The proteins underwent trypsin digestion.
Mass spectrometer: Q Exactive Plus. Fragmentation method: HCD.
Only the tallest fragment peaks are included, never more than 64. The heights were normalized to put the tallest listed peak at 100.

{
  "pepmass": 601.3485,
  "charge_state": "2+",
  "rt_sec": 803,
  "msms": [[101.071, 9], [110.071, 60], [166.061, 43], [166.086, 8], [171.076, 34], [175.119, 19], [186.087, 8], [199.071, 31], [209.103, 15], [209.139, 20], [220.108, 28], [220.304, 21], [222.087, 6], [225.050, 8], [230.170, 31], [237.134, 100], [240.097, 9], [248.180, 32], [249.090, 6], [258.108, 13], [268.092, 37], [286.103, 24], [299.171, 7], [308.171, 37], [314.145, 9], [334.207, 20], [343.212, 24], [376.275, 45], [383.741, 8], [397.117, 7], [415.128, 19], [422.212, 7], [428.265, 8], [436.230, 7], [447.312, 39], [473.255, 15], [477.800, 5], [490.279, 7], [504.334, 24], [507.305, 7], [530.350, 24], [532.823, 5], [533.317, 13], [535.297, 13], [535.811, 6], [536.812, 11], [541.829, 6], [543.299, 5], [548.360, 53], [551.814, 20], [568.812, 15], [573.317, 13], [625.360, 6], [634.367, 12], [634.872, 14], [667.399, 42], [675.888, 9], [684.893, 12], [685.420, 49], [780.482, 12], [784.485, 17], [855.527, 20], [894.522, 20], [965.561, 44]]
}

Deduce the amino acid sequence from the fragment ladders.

In neutral form, the 2+ precursor at m/z 601.3485 has a mass of 1200.682 Da.

y ions read from the C-terminal end; the starting point is water plus a proton (19.018):
y1 376.275: +357.257 = K(+229.16)
y2 504.334: +128.059 = Q
y3 667.399: +163.065 = Y
y4 780.482: +113.083 = L/I
y5 894.522: +114.040 = N
y6 965.561: +71.039 = A
Last y ion to whole peptide (MH+): 236.13 = possibly H + V

b ladder, starting at 1.007 for a proton, read from the N-terminus:
b2 237.134: +236.127 = possibly H + V
b3 308.171: +71.037 = A
b4 422.212: +114.041 = N
b5 535.297: +113.085 = L/I
From: last b ion; to: whole peptide (MH+ - H2O); difference: 648.38 = a gap, not read here

The steps fix (236.127 Da)ANLYQK[TMT6plex], where a mass stands for residues that they leave open. I and L are not distinguished.

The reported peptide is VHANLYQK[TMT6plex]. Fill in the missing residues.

Gap 236.127 -> VH (236.127)
Total: 1200.682 Da calculated, 1200.682 Da from the precursor.

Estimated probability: 0.99
Fragment ions: 101.071 immonium Q, 110.071 immonium H, 209.139 a2, 230.170 tag ion, 237.134 b2, 299.171 internal-ANL, 308.171 b3, 376.275 y1, 422.212 b4, 436.230 internal-HANL, 504.334 y2, 507.305 a5, 535.297 b5, 543.299 y7-NH3^2, 551.814 y7^2, 667.399 y3, 780.482 y4, 894.522 y5, 965.561 y6